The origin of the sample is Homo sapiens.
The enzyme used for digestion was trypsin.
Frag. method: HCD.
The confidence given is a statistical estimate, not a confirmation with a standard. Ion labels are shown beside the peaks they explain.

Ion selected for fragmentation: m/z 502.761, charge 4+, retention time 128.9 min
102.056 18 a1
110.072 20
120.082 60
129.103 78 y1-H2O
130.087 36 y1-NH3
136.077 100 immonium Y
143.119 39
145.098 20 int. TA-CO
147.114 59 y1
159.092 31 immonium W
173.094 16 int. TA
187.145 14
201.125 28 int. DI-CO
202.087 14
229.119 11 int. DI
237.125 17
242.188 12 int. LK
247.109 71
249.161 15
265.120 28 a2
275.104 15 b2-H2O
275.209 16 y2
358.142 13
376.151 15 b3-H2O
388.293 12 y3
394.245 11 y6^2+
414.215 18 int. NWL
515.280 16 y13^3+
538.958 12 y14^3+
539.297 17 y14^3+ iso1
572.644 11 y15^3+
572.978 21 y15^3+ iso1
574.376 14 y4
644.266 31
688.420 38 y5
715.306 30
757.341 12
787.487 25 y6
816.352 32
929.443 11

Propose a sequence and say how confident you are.
EYTAGREADDIVNWLKK
Confidence: 0.99

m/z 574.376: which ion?
The m/z 574.376 peak is y4, meaning the last 4 residues (WLKK), charge 1+.